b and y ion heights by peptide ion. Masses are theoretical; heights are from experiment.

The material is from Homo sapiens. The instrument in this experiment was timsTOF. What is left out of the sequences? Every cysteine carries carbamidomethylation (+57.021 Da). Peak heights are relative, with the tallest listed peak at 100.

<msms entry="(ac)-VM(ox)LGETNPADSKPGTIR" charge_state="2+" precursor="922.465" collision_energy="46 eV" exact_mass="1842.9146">
<ms2>
<peak mz="543.325" ab="100" ion="y5"/>
<peak mz="758.452" ab="48" ion="y7"/>
<peak mz="971.450" ab="22" ion="b9"/>
<peak mz="1256.659" ab="89" ion="y12"/>
<peak mz="1442.723" ab="63" ion="y14"/>
<peak mz="1555.807" ab="47" ion="y15"/>
</ms2>
</msms>

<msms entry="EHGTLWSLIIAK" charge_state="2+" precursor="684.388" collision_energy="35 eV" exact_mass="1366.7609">
<ms2>
<peak mz="267.109" ab="72" ion="b2"/>
<peak mz="324.130" ab="77" ion="b3"/>
<peak mz="331.234" ab="79" ion="y3"/>
<peak mz="425.178" ab="78" ion="b4"/>
<peak mz="444.318" ab="81" ion="y4"/>
<peak mz="538.262" ab="45" ion="b5"/>
<peak mz="644.434" ab="9" ion="y6"/>
<peak mz="724.341" ab="48" ion="b6"/>
<peak mz="811.373" ab="100" ion="b7"/>
<peak mz="830.513" ab="64" ion="y7"/>
<peak mz="924.457" ab="86" ion="b8"/>
<peak mz="943.598" ab="30" ion="y8"/>
<peak mz="1037.542" ab="92" ion="b9"/>
<peak mz="1101.667" ab="45" ion="y10"/>
</ms2>
</msms>

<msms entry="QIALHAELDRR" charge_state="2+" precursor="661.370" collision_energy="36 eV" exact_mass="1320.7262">
<ms2>
<peak mz="313.187" ab="80" ion="b3"/>
<peak mz="331.220" ab="63" ion="y2"/>
<peak mz="559.331" ab="97" ion="y4"/>
<peak mz="688.374" ab="43" ion="y5"/>
<peak mz="759.411" ab="76" ion="y6"/>
<peak mz="991.521" ab="68" ion="b9"/>
<peak mz="1009.554" ab="100" ion="y8"/>
<peak mz="1080.591" ab="81" ion="y9"/>
</ms2>
</msms>

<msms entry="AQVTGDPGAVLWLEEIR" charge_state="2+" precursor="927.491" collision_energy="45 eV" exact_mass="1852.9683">
<ms2>
<peak mz="417.246" ab="100" ion="y3"/>
<peak mz="572.267" ab="77" ion="b6"/>
<peak mz="896.447" ab="42" ion="b10"/>
<peak mz="958.536" ab="84" ion="y7"/>
<peak mz="1009.531" ab="79" ion="b11"/>
<peak mz="1057.604" ab="59" ion="y8"/>
</ms2>
</msms>

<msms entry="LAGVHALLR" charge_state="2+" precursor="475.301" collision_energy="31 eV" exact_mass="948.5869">
<ms2>
<peak mz="242.150" ab="21" ion="b3"/>
<peak mz="288.203" ab="34" ion="y2"/>
<peak mz="401.287" ab="32" ion="y3"/>
<peak mz="472.324" ab="48" ion="y4"/>
<peak mz="478.277" ab="39" ion="b5"/>
<peak mz="549.314" ab="20" ion="b6"/>
<peak mz="609.383" ab="100" ion="y5"/>
<peak mz="662.398" ab="34" ion="b7"/>
<peak mz="708.452" ab="49" ion="y6"/>
<peak mz="765.473" ab="56" ion="y7"/>
<peak mz="836.510" ab="21" ion="y8"/>
</ms2>
</msms>